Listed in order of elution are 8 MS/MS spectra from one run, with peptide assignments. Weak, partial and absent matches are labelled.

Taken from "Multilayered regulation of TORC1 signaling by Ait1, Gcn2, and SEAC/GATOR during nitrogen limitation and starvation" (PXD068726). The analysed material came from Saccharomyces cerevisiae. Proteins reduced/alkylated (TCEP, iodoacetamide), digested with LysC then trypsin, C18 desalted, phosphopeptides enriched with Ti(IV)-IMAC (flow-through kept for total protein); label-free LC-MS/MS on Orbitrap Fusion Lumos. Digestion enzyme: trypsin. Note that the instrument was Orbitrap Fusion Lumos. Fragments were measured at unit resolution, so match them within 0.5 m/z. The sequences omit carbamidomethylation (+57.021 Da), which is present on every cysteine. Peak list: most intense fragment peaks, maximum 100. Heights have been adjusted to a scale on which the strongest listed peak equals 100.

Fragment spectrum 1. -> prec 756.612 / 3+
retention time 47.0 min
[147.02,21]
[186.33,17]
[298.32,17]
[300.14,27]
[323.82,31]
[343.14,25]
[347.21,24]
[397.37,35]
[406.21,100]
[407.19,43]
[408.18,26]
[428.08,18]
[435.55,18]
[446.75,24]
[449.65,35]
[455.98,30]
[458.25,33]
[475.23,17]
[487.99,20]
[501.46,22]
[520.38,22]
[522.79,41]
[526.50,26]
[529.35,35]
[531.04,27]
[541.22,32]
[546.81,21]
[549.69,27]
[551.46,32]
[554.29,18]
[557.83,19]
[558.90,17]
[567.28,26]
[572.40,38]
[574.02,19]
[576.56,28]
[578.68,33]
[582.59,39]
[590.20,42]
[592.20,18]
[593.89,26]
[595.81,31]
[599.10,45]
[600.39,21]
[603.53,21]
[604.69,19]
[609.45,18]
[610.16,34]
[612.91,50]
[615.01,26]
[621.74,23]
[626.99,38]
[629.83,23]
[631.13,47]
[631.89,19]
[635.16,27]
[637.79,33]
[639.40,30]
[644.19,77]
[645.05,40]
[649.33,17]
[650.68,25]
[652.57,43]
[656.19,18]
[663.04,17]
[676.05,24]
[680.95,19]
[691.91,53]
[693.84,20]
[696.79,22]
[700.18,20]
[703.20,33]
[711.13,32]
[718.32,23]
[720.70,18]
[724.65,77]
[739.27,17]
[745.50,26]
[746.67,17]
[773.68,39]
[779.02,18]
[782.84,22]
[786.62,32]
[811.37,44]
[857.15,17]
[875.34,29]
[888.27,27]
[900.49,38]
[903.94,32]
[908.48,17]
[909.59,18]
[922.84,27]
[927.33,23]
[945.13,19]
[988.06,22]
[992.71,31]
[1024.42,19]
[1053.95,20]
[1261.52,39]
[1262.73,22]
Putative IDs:
1. ARDDADEDEEDPDTRS(+79.97)S(+79.97)GK: moderate, 80%
2. ARDDADEDEEDPDT(+79.97)RS(+79.97)SGK: very weak, 10%
3. ARDDADEDEEDPDT(+79.97)RSS(+79.97)GK: very weak, 5%
Interpreted peaks under the best match: y1 at 147.02 | b3 at 343.14 | b4 at 458.25 | b5 at 529.35 | b6 at 644.19 | b8 at 888.27 | b10++ at 574.02 | b11 at 1261.52 | b11++ at 631.13 | y8-H3PO4 at 909.59 | b14-H2O++ at 779.02 | b16-H3PO4++ at 900.49 | y3++ or y2-H2O at 186.33 | b15-H2O++ or y15-H3PO4++ at 857.15 | b6 M+1 at 645.05

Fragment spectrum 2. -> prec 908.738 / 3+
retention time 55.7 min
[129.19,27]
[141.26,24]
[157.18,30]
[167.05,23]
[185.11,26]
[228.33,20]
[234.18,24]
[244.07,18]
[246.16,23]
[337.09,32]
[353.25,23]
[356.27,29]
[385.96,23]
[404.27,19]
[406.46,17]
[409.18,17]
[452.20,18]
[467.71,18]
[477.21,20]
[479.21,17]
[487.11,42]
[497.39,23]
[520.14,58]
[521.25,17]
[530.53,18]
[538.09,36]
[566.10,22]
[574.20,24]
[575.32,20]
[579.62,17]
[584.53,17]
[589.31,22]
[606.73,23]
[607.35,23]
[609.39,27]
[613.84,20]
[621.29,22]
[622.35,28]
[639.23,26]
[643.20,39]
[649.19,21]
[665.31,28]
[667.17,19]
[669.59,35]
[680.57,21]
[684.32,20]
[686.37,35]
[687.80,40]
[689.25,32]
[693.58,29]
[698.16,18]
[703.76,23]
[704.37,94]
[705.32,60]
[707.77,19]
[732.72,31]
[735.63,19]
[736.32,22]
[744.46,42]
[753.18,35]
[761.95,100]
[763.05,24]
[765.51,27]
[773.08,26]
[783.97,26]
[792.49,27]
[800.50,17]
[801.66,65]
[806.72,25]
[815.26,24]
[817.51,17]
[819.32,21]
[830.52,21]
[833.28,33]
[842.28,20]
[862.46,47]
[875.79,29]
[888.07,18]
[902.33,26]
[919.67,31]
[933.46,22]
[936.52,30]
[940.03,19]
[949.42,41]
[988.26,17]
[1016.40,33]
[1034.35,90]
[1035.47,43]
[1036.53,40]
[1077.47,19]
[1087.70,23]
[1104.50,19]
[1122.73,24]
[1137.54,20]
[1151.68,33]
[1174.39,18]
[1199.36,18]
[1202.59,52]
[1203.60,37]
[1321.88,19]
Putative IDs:
1. THSGPTTAS(+79.97)NPAPSSTNSSSAPSATNSK: weak, 40%
2. THS(+79.97)GPTTASNPAPSSTNSSSAPSATNSK: very weak, 30%
3. T(+79.97)HSGPTTASNPAPSSTNSSSAPSATNSK: very weak, 15%
4. THSGPT(+79.97)TASNPAPSSTNSSSAPSATNSK: very weak, 10%
Interpreted peaks under the best match: y2 at 234.18 | y5 at 520.14 | y6 at 607.35 | y7 at 704.37 | y9 at 862.46 | y10 at 949.42 | y11 at 1036.53 | y14++ at 669.59 | y16++ at 761.95 | b10 at 1034.35 | b12 at 1202.59 | y6-H2O at 589.31 | b9-H2O at 902.33 | b10-H2O at 1016.40 | b12-H3PO4 at 1104.50 | y24-H3PO4++ or y23++ at 1122.73 | y5 M+1 at 521.25 | b10 M+1 at 1035.47 | b12 M+1 at 1203.60

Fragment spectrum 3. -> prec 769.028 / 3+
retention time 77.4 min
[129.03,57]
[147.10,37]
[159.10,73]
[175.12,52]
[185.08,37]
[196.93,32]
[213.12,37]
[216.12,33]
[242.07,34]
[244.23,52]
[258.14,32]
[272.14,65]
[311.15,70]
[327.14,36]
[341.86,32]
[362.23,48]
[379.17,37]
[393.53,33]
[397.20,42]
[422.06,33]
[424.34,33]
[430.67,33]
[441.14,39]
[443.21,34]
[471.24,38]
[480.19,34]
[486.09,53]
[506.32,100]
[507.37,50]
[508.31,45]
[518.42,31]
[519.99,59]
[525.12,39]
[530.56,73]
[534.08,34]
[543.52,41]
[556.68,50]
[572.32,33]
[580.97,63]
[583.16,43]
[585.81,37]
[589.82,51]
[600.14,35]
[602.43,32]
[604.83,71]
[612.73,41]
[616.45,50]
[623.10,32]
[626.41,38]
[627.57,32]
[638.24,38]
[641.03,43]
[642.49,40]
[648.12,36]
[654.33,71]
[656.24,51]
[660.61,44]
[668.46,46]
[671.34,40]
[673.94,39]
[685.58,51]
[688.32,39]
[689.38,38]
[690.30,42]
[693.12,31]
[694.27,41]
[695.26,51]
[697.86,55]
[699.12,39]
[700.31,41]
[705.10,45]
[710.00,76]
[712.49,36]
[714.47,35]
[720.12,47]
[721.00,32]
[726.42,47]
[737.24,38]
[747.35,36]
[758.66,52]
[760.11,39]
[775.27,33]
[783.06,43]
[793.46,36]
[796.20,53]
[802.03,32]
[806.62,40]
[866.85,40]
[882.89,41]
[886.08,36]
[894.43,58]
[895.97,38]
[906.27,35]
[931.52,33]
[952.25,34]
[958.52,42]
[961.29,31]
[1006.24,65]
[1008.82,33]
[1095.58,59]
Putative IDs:
1. NNSRAVS(+79.97)TANDNSFLQPPHR: weak, 45%
2. NNSRAVST(+79.97)ANDNSFLQPPHR: very weak, 30%
3. NNSRAVSTANDNS(+79.97)FLQPPHR: very weak, 10%
4. NNS(+79.97)RAVSTANDNSFLQPPHR: very weak, 5%
Interpreted peaks under the best match: y1 at 175.12 | y4 at 506.32 | y6 at 747.35 | y7 at 894.43 | y9 at 1095.58

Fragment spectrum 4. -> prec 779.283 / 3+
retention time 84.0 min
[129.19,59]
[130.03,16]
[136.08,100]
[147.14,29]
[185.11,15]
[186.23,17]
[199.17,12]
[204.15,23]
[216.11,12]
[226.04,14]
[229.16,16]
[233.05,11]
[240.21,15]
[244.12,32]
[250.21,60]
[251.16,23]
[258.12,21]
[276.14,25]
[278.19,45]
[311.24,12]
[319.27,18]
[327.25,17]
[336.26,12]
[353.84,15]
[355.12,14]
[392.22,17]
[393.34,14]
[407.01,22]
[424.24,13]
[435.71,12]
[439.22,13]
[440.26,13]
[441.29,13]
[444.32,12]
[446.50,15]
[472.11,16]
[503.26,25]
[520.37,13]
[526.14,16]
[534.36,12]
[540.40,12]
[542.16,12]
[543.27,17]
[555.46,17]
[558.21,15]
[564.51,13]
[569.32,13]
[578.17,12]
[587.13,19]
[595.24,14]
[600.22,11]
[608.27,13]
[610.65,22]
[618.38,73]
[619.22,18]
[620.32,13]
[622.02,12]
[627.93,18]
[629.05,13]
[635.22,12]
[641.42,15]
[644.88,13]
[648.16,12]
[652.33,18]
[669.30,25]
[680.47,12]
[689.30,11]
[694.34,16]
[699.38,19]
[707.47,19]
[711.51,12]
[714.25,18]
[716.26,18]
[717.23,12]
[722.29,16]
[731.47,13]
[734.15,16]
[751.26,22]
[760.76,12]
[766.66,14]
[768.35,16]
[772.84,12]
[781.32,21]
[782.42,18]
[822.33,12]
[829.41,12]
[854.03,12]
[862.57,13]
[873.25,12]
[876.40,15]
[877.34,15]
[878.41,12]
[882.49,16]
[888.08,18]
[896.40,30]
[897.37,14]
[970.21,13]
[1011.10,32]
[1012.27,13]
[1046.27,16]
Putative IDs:
1. NYYNNVETNDDDYDS(+79.97)DDGK: very strong, 99%
Order not shown by the fragments: N1-Y2, E7-Y13, D14-D16
Interpreted peaks: y1 at 147.14 | y2 at 204.15 | y3 at 319.27 | y6 at 716.26 | b2 at 278.19 | b3 at 441.29 | b5 at 669.30 | b6 at 768.35 | y1-H2O at 129.19 | y5-H3PO4 at 503.26 | y6-H3PO4 at 618.38 | y7-H3PO4 at 781.32 | y8-H3PO4 at 896.40 | a2 at 250.21 | y9++ or b4 at 555.46 | Imm-Y at 136.08 | y6-H3PO4 M+1 at 619.22

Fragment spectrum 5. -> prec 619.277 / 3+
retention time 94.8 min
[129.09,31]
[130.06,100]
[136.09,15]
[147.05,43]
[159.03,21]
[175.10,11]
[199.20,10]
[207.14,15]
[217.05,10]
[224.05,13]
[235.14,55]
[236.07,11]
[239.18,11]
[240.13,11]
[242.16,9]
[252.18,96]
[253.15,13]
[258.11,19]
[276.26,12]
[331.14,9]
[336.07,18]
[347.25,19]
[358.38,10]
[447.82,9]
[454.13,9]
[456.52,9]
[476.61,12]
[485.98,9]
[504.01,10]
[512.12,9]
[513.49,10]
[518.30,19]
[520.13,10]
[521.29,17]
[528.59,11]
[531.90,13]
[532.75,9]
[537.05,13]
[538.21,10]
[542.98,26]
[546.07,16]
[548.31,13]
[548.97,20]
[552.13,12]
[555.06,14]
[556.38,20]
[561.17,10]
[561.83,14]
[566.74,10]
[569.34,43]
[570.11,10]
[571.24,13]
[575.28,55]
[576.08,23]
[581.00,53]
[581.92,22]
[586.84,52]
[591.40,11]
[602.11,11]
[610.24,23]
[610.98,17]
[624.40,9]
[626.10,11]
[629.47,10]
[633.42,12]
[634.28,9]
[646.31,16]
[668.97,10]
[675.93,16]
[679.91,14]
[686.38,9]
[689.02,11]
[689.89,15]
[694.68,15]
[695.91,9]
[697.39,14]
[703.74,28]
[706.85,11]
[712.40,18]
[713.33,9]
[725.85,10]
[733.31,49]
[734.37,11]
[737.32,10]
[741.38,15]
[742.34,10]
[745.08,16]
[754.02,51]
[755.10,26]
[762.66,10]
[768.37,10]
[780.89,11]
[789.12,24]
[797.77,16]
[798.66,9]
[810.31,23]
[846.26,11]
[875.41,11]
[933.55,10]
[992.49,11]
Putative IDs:
1. NHT(+79.97)WSEFERIEAEK: weak, 50%
2. NHTWS(+79.97)EFERIEAEK: weak, 45%
Interpreted peaks under the best match: y1 at 147.05 | y2 at 276.26 | y3 at 347.25 | y11++ at 712.40 | b2 at 252.18 | b8++ at 556.38 | y1-H2O at 129.09 | y12-H3PO4++ at 754.02 | b2-NH3 at 235.14 | b4-H3PO4 at 521.29 | b6-H3PO4 at 737.32 | precursor-H3PO4+++ at 586.84 | Imm-W at 159.03

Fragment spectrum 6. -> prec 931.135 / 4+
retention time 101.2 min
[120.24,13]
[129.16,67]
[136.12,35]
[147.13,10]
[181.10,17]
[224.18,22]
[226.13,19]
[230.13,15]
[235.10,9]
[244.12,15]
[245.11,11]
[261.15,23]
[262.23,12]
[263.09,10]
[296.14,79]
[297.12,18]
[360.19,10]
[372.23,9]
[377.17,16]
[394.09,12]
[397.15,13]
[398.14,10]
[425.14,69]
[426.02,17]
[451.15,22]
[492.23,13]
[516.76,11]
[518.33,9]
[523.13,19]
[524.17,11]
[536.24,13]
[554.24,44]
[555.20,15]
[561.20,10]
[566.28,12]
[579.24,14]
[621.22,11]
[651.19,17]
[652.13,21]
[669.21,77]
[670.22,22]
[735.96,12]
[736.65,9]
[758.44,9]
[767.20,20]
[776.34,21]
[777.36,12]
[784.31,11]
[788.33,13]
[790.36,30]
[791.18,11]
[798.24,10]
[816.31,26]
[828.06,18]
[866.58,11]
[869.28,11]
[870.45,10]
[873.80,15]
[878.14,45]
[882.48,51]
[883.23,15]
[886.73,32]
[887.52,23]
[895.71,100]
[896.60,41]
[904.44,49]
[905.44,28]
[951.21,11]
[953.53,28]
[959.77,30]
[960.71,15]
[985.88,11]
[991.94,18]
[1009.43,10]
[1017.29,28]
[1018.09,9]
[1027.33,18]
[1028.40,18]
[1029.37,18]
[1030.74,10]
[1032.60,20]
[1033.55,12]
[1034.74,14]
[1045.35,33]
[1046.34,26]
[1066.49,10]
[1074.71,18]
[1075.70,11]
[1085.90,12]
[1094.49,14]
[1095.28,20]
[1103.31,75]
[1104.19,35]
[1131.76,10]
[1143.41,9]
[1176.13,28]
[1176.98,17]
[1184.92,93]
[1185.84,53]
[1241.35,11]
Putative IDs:
1. (+42.01)-S(+79.97)S(+79.97)DEEDFNDIYGDDKPTTTEEVKKEEEQNK: very strong, 99%
Order not shown by the fragments: S1-S2, D3-I10, P16-E21, E27-Q28
Interpreted peaks: y1 at 147.13 | y2 at 261.15 | y4 at 518.33 | y6 at 776.34 | y7 at 904.44 | y8 at 1032.60 | y9 at 1131.76 | y15++ at 895.71 | y16++ at 959.77 | y18++ at 1074.71 | y19++ at 1103.31 | y20++ at 1184.92 | y20+++ at 790.36 | b2 at 377.17 | y1-H2O at 129.16 | y2-NH3 at 244.12 | y3-NH3 at 372.23 | b3-H3PO4 at 394.09 | b4-H3PO4 at 523.13 | b5-H3PO4 at 652.13 | b6-H3PO4 at 767.20 | b9-H3PO4 at 1143.41 | b4 or b9++ at 621.22 | y17++ or b17-H3PO4++ at 1017.29 | b9 or y21++ at 1241.35 | Imm-F at 120.24 | Imm-Y at 136.12 | y6 M+1 at 777.36 | y7 M+1 at 905.44 | y8 M+1 at 1033.55

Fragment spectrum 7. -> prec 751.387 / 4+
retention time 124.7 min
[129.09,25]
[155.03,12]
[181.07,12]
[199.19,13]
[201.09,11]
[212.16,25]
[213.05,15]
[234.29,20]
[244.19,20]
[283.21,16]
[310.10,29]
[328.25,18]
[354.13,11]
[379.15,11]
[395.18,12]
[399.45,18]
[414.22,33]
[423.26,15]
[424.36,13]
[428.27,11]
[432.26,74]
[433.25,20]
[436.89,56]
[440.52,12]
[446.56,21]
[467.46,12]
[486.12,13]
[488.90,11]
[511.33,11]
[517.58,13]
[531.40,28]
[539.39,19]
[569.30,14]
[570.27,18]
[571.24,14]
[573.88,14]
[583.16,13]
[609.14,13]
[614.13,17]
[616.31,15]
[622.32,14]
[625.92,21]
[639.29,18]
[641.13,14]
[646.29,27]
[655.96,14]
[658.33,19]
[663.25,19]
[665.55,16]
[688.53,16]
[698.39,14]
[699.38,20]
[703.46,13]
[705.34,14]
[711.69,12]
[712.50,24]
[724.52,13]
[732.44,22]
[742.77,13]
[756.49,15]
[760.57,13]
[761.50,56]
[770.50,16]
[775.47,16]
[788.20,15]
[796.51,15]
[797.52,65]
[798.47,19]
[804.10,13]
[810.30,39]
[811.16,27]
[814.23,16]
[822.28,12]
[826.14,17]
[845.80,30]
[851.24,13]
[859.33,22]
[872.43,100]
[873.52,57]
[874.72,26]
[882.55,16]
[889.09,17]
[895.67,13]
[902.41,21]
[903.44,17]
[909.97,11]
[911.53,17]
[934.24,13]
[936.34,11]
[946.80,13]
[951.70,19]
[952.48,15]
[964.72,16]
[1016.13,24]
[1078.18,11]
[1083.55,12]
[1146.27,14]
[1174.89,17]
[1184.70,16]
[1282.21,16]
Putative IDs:
1. RNSLVKVPT(+79.97)VGS(+79.97)YGVAGATLPETIPTSK: moderate, 75%
2. RNSLVKVPT(+79.97)VGSY(+79.97)GVAGATLPETIPTSK: very weak, 20%
Interpreted peaks under the best match: y2 at 234.29 | y4 at 432.26 | y6 at 646.29 | y7 at 775.47 | y8 at 872.43 | y8++ at 436.89 | y19++ at 964.72 | b5 at 570.27 | b6 at 698.39 | b7 at 797.52 | b7++ at 399.45 | b15++ at 859.33 | y4-H2O at 414.22 | b13-H3PO4++ at 732.44 | b18-H3PO4++ at 909.97 | a1 or y1-H2O at 129.09 | b11++ or b17+++ at 616.31 | b14++ or b15-H3PO4++ at 810.30 | y4 M+1 at 433.25 | b7 M+1 at 798.47 | y8 M+1 at 873.52

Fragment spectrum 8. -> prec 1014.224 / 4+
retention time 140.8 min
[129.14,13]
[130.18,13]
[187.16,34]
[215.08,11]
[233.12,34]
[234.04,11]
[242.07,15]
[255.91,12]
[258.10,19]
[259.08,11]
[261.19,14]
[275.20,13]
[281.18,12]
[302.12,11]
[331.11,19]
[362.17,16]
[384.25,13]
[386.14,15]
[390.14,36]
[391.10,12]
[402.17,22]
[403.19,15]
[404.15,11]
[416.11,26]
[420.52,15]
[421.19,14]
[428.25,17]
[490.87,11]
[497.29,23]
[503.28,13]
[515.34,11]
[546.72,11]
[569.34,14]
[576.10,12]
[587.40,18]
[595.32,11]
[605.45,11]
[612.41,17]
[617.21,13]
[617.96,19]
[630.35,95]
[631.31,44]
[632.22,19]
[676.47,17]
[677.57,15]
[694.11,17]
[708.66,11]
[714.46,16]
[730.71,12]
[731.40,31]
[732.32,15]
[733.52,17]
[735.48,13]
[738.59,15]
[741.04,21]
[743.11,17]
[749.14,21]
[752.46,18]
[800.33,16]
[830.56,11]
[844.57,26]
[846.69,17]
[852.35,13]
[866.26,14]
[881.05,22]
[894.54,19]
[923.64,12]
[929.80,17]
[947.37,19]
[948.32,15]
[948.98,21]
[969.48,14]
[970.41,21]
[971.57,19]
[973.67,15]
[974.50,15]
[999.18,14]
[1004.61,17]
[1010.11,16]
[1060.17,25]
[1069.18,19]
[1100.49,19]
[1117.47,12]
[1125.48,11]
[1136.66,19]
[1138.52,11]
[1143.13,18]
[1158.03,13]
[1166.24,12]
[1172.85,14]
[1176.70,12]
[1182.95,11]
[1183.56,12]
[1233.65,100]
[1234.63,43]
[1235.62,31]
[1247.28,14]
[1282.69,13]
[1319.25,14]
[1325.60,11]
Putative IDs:
1. ITSGSEDKEST(+79.97)PATFITGGDAFNSVDIPYELTPEEQK: weak, 40%
2. ITSGSEDKES(+79.97)TPATFITGGDAFNSVDIPYELTPEEQK: very weak, 15%
3. ITSGS(+79.97)EDKESTPATFITGGDAFNSVDIPYELTPEEQK: very weak, 10%
4. ITSGSEDKESTPATFITGGDAFNS(+79.97)VDIPYELTPEEQK: very weak, 10%
5. other: very weak, 25%
Interpreted peaks under the best match: y2 at 275.20 | y5 at 630.35 | y6 at 731.40 | y7 at 844.57 | y9 at 1136.66 | y10 at 1233.65 | b2 at 215.08 | b3 at 302.12 | b9 at 947.37 | b17++ at 923.64 | y1-H2O at 129.14 | b5-H2O at 428.25 | a2 at 187.16 | y5 M+1 at 631.31 | y6 M+1 at 732.32 | b9 M+1 at 948.32 | y10 M+1 at 1234.63